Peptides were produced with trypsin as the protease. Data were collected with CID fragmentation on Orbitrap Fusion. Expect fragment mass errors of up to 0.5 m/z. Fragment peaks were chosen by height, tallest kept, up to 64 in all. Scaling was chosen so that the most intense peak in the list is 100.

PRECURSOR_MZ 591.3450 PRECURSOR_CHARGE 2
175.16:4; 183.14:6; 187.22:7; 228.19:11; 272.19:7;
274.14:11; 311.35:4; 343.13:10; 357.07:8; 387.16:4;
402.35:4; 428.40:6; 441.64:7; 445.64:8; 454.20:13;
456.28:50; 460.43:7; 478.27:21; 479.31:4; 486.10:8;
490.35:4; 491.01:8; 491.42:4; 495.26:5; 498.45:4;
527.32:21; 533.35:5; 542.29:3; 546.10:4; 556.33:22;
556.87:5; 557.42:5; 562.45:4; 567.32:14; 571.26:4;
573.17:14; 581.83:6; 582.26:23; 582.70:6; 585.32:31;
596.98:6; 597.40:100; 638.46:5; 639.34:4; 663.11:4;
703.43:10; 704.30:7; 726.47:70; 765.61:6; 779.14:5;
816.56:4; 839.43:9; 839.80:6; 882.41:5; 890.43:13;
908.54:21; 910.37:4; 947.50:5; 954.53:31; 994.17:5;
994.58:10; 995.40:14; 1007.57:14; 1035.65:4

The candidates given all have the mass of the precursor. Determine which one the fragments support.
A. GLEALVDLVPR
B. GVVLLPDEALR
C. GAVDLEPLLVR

C
Matches (b and y ions) = 7 for A, 3 for B and 16 for C.

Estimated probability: 0.99
Assignments: y1 175.16, b3 228.19, y2 274.14, b4 343.13, y3 387.16, b5 456.28, y8++ 478.27, y9++ 527.32, b6-H2O 567.32, prec-H2O++ 582.26, b6 585.32, y5 597.40, y6 726.47, y7 839.43, b9-H2O 890.43, b9 908.54, y8 954.53, b10 1007.57, y9-H2O 1035.65